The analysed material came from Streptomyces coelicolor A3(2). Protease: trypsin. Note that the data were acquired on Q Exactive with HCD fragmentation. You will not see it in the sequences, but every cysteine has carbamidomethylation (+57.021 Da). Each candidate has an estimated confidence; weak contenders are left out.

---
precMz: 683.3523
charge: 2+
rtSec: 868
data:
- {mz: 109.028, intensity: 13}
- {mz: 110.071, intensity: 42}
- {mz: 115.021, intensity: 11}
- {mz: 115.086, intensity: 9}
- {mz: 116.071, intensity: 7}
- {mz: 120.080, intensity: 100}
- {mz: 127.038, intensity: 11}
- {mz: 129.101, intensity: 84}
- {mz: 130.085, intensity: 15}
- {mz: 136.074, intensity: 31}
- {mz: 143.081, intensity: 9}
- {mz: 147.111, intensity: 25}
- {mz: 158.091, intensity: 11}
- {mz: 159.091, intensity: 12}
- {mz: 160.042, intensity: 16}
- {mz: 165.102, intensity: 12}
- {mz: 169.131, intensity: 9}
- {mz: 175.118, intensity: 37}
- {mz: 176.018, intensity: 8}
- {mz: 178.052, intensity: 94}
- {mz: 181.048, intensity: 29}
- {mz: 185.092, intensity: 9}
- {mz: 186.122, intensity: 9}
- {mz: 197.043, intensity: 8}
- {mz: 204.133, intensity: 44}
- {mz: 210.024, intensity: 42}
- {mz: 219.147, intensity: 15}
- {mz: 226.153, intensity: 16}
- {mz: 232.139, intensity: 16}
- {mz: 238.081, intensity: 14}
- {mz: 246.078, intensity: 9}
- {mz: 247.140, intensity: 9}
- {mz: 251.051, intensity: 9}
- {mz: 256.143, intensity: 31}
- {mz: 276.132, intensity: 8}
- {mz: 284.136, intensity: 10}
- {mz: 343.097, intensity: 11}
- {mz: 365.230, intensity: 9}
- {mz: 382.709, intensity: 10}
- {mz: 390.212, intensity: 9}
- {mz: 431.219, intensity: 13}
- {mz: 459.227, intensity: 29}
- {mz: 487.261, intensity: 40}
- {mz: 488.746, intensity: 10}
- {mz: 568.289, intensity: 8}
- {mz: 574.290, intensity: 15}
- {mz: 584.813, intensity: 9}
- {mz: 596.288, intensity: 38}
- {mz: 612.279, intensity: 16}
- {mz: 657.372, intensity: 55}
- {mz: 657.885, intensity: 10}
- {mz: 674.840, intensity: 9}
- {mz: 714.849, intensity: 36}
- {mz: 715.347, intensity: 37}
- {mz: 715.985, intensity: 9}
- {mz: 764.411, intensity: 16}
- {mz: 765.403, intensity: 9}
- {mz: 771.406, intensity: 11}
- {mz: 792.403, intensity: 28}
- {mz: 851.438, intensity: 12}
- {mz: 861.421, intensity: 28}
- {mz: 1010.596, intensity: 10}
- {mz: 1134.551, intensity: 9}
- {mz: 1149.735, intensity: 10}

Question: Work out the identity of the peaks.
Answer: y1 +K (147.111), y2 +G (204.133), y3 +W (390.212), y4 +P (487.261), y5 +S (574.290), b5 (459.227), b6 +H (596.288), b8 +PV (792.403), b10++ +SP (488.746), y1-H2O (129.101), y1-NH3 (130.085), y2-H2O (186.122), b9-H2O (861.421), b9-H2O++ (431.219), a6 (568.289), a8 (764.411), precursor-NH3++ (674.840), Imm-H (110.071), Imm-W (159.091)

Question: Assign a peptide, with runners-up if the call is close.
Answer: TSGGRHPVSPWGK
Posterior probability: 0.99
Other contenders: none found

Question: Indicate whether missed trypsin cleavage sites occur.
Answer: The chain stayed uncut after R5, which makes 1.